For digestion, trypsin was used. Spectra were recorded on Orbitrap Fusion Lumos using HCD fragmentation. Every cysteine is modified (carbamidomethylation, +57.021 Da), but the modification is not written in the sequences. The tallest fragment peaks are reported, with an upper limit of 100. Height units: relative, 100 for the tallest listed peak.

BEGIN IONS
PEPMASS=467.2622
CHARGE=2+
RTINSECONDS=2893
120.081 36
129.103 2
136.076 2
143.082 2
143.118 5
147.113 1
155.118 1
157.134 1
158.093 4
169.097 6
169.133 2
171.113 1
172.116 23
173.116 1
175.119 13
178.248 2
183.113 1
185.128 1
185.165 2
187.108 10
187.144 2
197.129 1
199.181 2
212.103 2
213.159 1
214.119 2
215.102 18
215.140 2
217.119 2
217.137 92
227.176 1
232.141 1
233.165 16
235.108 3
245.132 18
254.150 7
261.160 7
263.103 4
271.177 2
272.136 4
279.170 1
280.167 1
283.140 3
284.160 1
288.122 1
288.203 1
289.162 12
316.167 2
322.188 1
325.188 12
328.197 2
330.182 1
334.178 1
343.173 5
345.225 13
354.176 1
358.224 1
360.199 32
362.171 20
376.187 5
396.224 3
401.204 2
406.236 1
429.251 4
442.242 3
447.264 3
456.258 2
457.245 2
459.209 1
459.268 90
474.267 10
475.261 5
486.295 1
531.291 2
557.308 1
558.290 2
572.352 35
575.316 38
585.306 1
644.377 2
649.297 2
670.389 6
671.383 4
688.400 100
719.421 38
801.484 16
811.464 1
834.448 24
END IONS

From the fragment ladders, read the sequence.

The neutral mass of the precursor (m/z 467.2622, 2+) is 932.510 Da.

Starting from water plus a proton (19.018), the y series reads from the C-terminus:
y1 175.119: +156.101 = R
y2 232.141: +57.022 = G
y3 289.162: +57.021 = G
y4 360.199: +71.037 = A
y5 459.268: +99.069 = V
y6 572.352: +113.084 = L/I
y7 719.421: +147.069 = F
y8 834.448: +115.027 = D
From the last y ion to the whole peptide (MH+): 99.07 = V

b ladder, starting at 1.007 for a proton, read from the N-terminus:
b2 215.102: +214.095 = a mass that would fit D + V
b3 362.171: +147.069 = F
b4 475.261: +113.090 = L/I

The matched sequence, VDFIVAGGR, has a theoretical mass of 932.508 Da. Telling L from I takes more than these masses.

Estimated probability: 99%
Fragment annotation: 120.08 [imm. F], 143.12 [int(VA-CO)], 158.09 [y1-NH3], 171.11 [int(VA)], 175.12 [y1], 185.17 [int(IV-CO)], 187.11 [a2], 213.16 [int(IV)], 215.10 [b2], 232.14 [y2], 233.17 [int(FI-CO)], 235.11 [int(DF-CO)], 261.16 [int(FI)], 263.10 [int(DF)], 272.14 [y3-NH3], 289.16 [y3], 334.18 [a3], 343.17 [y4-NH3], 360.20 [y4], 362.17 [b3], 376.19 [int(DFI)], 442.24 [y5-NH3], 447.26 [a4], 457.25 [b4-H2O], 459.27 [y5], 475.26 [b4], 572.35 [y6], 719.42 [y7], 834.45 [y8]
Apparently also in the isolation window: MILTEGIR, charge 2, m/z 466.77; its peaks: 245.13 [b2], 288.20 [y2], 345.23 [y3], 474.27 [y4], 575.32 [y5], 688.40 [y6], 801.48 [y7]